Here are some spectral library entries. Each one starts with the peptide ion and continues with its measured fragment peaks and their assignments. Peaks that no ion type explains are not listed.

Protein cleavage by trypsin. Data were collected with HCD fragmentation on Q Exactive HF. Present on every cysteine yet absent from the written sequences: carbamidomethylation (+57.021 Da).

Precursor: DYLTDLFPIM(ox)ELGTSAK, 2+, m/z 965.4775
[1062.545, 100%] y10+
[251.101, 87%] a2+
[279.096, 86%] b2+
[998.545, 70%] y10-CH4SO+
[136.075, 47%] immonium Y
[1209.613, 37%] y11+
[330.164, 35%] int. LTD
[1145.611, 34%] y11-CH4SO+
[392.181, 32%] b3+
[120.080, 31%] immonium F
[312.154, 26%] int. LTD-H2O
[129.102, 24%] y1-H2O+
[201.122, 23%] y2-NH3+
[463.249, 23%] y5+
[493.224, 23%] b4+
[215.137, 18%] int. LT
[147.112, 18%] y1+
[183.148, 17%] int. PI-CO
[608.250, 16%] b5+
[143.117, 15%] int. LG-CO
[721.336, 14%] b6+
[852.411, 13%] y8+
[229.117, 13%] int. DL
[576.330, 13%] y6+
[358.175, 12%] int. PIM(ox)
[1437.714, 12%] y13+
[475.218, 12%] b4-H2O+
[788.406, 12%] y8-CH4SO+
[197.127, 12%] int. LT-H2O
[305.180, 11%] y3+
[159.076, 11%] int. GT
[703.322, 11%] b6-H2O+
[217.081, 11%] int. TD
[590.243, 11%] b5-H2O+
[277.153, 10%] int. YL
[1044.523, 10%] y10-H2O+
[243.133, 10%] int. EL
[600.300, 10%] int. PIM(ox)EL
[171.112, 10%] int. LG
[211.143, 9%] int. PI
[200.139, 9%] y2-H2O+
[261.157, 9%] int. LF
[1538.764, 8%] y14+
[245.128, 8%] int. FP
Confidence in the match: firm

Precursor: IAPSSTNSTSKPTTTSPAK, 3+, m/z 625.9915
[129.102, 100%] y1-H2O+
[802.427, 44%] y8+
[157.133, 40%] a2+
[315.201, 29%] y3+
[147.112, 28%] y1+
[185.128, 24%] b2+
[797.896, 21%] y16++
[846.422, 18%] y17++
[130.086, 17%] y1-NH3+
[564.616, 16%] y17+++
[754.380, 15%] y15++
[373.170, 13%] int. PSST
[402.231, 10%] y4+
[401.717, 10%] y8++
[1017.554, 8%] y10+
[604.327, 7%] y6+
[705.376, 6%] y7+
[218.149, 6%] y2+
[660.343, 6%] y13++
Confidence in the match: firm

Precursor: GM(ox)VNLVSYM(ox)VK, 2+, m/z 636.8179
[205.063, 100%] b2+
[129.102, 58%] y1-H2O+
[136.075, 40%] immonium Y
[147.112, 39%] y1+
[643.310, 33%] y5+
[742.378, 25%] y6+
[678.380, 24%] y6-CH4SO+
[130.086, 24%] y1-NH3+
[579.311, 23%] y5-CH4SO+
[363.180, 19%] y6-NH3++
[141.065, 18%] b2-CH4SO+
[246.180, 14%] y2+
[969.508, 14%] y8+
[905.507, 14%] y8-CH4SO+
[393.216, 14%] y3+
[327.202, 13%] int. VNL
[304.132, 12%] b3+
[855.462, 11%] y7+
[556.279, 11%] y4+
[791.466, 10%] y7-CH4SO+
[1004.571, 10%] y9-CH4SO+
[240.133, 10%] b3-CH4SO+
[329.217, 10%] y3-CH4SO+
[492.278, 9%] y4-CH4SO+
[398.137, 9%] int. SYM(ox)
Confidence in the match: firm

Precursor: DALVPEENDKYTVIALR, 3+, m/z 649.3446
[300.154, 100%] b3+
[187.070, 86%] b2+
[774.403, 85%] y13++
[159.076, 40%] a2+
[175.118, 36%] y1+
[835.499, 33%] y7+
[136.075, 31%] immonium Y
[227.102, 29%] int. PE
[199.107, 27%] int. PE-CO
[672.437, 26%] y6+
[157.133, 25%] int. AL-CO
[185.164, 20%] int. LV-CO
[314.206, 20%] int. TVI
[272.158, 19%] a3+
[886.459, 19%] b16++
[963.596, 18%] y8+
[185.128, 18%] int. AL
[472.323, 14%] y4+
[359.237, 13%] y3+
[765.894, 12%] y13-NH3++
[585.213, 12%] int. PEEND
[1192.662, 12%] y10+
[823.937, 11%] y14++
[571.392, 11%] y5+
[356.143, 10%] int. PEE
[1321.696, 10%] y11+
[1078.627, 10%] y9+
[725.874, 9%] y12++
[102.055, 9%] immonium E
[213.159, 9%] int. LV
[652.356, 8%] y11-H2O++
[197.128, 7%] int. VP
[169.132, 6%] int. VP-CO
[399.222, 6%] b4+
Confidence in the match: firm

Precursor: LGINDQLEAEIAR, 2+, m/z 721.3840
[175.118, 100%] y1+
[801.445, 98%] y7+
[688.362, 90%] y6+
[1158.571, 80%] y10+
[1044.531, 67%] y9+
[143.117, 67%] a2+
[101.071, 66%] immonium Q
[559.317, 60%] y5+
[929.504, 58%] y8+
[171.112, 50%] b2+
[359.238, 36%] y3+
[246.156, 34%] y2+
[912.481, 32%] y8-NH3+
[158.092, 22%] y1-NH3+
[358.133, 19%] int. NDQ
[400.182, 18%] int. GIND
[285.157, 18%] int. GIN
[102.055, 17%] immonium E
Confidence in the match: firm